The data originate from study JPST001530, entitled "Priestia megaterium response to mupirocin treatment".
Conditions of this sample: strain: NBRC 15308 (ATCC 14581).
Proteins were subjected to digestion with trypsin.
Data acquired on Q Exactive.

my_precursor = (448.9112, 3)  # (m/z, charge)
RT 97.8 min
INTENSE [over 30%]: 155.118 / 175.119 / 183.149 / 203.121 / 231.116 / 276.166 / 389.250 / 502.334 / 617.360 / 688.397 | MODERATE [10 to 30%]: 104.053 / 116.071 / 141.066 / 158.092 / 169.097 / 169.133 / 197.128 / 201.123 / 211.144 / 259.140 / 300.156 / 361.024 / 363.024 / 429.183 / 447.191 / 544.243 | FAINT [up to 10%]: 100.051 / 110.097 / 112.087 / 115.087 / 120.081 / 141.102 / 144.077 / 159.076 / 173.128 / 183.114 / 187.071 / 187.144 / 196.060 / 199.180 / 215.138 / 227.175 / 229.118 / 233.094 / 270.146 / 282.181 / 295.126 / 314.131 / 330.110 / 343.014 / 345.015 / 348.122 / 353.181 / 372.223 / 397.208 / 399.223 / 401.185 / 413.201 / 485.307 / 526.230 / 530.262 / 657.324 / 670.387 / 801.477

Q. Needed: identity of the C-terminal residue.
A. Arginine, written R.

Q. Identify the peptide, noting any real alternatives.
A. VMTDPIADLLTR (99%)

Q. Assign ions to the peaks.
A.
175.12 y1
276.17 y2
389.25 y3
502.33 y4
617.36 y5
688.40 y6
801.48 y7
231.12 b2
447.19 b4
544.24 b5
657.32 b6
158.09 y1-NH3
259.14 y2-NH3
372.22 y3-NH3
485.31 y4-NH3
670.39 y6-H2O
429.18 b4-H2O
526.23 b5-H2O
203.12 a2
159.08 AD-CO internal
183.15 PI-CO internal
187.07 AD internal
187.14 LT-CO internal
197.13 LT-H2O internal
199.18 LL-CO internal
201.12 DL-CO internal
211.14 PI internal
215.14 LT internal
227.18 LL internal
229.12 DL internal
233.09 MT internal
282.18 PIA internal
300.16 IAD internal
330.11 MTD-H2O internal
348.12 MTD internal
397.21 DPIA internal
104.05 immonium M
112.09 immonium R-NH3

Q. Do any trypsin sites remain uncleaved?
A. No missed sites.

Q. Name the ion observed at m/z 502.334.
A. That peak, m/z 502.334, is y4: the last 4 residues (LLTR), charge 1+.

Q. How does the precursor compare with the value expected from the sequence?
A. Expected m/z 448.9112; deviation -0.1 ppm.